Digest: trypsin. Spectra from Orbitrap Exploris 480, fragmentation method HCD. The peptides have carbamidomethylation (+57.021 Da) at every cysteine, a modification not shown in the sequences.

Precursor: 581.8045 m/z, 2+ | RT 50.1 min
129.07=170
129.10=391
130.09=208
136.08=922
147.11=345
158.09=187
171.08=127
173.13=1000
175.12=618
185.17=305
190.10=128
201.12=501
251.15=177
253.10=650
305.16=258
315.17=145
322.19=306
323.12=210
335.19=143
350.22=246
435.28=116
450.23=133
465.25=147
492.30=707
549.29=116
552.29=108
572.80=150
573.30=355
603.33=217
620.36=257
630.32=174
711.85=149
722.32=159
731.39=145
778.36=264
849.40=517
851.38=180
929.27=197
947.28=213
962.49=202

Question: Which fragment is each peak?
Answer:
173.13: a2
849.40: y8
201.12: b2
129.10: y1-H2O
147.11: y1
778.36: y7
130.09: y1-NH3
962.49: y9
572.80: precursor-H2O(2+)
335.19: y3
549.29: y5

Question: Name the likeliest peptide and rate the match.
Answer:
#1 SLIANDVDTSK | secure

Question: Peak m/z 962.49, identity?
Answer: That's y9 at m/z 962.49, in other words the last 9 residues (IANDVDTSK), charge 1+.